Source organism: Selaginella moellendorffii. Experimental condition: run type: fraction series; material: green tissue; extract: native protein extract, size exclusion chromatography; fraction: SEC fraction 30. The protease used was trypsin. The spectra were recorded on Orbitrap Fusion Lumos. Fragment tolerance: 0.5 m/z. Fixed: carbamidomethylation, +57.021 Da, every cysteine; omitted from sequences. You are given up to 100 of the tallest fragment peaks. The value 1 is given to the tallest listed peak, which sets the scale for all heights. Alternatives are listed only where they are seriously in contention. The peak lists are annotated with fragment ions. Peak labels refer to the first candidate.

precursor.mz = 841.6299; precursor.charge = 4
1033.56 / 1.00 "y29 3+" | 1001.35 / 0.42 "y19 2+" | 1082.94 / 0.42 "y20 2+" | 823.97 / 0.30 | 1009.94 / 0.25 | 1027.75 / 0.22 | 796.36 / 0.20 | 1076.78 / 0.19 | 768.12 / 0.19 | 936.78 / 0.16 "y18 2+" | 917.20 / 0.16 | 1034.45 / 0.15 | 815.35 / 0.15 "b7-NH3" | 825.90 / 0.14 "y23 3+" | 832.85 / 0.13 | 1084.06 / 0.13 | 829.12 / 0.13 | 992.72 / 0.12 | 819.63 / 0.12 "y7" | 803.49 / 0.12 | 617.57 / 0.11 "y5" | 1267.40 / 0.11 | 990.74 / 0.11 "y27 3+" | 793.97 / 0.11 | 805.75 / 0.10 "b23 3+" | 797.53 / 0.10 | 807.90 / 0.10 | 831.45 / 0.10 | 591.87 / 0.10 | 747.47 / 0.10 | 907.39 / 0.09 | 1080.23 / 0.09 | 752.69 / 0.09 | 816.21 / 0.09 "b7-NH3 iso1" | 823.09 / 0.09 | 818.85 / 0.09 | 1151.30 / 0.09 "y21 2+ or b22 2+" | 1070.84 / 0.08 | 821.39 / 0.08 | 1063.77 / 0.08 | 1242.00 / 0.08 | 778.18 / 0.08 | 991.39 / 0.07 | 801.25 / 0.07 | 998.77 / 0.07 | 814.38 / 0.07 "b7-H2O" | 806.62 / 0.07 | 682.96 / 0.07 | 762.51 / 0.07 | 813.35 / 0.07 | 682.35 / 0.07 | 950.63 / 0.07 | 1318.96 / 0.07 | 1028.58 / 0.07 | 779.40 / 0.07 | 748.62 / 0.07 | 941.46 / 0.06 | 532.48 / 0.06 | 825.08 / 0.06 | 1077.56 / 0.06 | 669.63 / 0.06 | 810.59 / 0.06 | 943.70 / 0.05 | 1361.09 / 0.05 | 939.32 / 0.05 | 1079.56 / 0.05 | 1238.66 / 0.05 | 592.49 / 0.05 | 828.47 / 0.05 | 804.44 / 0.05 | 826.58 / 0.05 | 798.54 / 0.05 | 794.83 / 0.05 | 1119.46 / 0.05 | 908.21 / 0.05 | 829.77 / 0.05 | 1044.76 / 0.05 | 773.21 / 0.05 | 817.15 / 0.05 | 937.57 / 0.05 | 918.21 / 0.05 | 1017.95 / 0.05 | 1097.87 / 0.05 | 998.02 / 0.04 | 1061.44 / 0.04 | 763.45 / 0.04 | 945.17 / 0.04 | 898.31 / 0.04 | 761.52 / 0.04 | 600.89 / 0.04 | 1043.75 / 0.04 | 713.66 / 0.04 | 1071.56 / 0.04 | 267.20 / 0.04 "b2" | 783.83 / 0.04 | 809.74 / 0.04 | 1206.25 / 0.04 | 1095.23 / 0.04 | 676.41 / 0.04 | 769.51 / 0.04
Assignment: HEAGHNWGSSHYEGGGRPEGPTIMSDNQLSR (prob. 99%)
Modifications: none
Molecular formula: C140H207N47O49S
Calculated mass: 3362.4871 Da
Mass error: +1.0 ppm
Cleavages seen: 9 of 30
Neutral mass: 3362.490 Da
Order taken from the database: H1-E2, A3-G4, H5-G8, S9-H11, G14-I23, S25-D26, N27-R31